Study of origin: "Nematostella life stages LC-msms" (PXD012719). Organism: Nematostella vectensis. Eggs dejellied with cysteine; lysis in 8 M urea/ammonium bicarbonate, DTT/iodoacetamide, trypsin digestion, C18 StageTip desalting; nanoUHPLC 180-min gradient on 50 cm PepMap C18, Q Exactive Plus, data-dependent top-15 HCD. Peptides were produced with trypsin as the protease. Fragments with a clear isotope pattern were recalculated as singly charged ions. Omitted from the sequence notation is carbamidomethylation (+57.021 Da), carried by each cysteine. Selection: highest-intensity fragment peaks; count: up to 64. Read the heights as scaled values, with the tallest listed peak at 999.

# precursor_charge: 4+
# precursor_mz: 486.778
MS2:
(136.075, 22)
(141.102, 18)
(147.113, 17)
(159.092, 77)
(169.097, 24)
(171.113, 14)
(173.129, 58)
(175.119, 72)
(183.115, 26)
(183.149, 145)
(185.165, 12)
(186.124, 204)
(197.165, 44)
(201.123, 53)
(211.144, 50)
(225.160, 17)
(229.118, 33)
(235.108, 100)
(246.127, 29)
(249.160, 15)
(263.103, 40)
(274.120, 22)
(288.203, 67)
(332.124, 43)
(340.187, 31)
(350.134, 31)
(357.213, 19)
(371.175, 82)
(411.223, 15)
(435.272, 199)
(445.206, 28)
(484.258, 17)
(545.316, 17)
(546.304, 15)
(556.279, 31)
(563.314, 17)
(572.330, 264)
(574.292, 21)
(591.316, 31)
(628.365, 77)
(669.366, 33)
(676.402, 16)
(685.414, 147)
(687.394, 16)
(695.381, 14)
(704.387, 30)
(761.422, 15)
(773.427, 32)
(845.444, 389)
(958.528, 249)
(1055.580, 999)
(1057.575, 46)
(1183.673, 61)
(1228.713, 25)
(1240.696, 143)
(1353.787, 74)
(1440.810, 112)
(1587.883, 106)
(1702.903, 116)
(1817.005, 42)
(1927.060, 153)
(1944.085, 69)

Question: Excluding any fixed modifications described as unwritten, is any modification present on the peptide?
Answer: Nope.

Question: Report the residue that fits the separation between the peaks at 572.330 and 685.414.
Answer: Observed difference: 113.084. Matching residue: leucine or isoleucine (L/I). Residue mass: 113.084.

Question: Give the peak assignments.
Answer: y8 1055.580, y6 845.444, y4 572.330, y7 958.528, internal GK 186.124, y3 435.272, y5 685.414, internal PL-CO 183.149, y10 1240.696, y14 1702.903, y12 1440.810, y13 1587.883, internal FS 235.108, internal PLC 371.175, y11 1353.787, y1 175.119, prec 1944.085, y2 288.203, y9 1183.673, internal SL-CO 173.129, internal SL 201.123, internal PL 211.144, internal DFS-H2O 332.124, internal DF 263.103, internal LD 229.118, b5 591.316, b3-NH3 340.187, internal DFS 350.134, internal LC-CO 246.127, internal SL-H2O 183.115, internal LC 274.120, b5-NH3 574.292, b3 357.213, a5 563.314, b2-NH3 225.160, internal PLCL 484.258, b7 761.422, internal LG 171.113

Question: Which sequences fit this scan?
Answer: KLDFSLGKPLCLHFLR, almost certain, 99%

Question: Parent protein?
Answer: Cyclin B (NEMVEDRAFT_v1g126046, A7SPG5), residues 158 to 173.

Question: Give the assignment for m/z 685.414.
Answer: m/z 685.414 is identified as y5, representing the last 5 residues (LHFLR), charge 1+.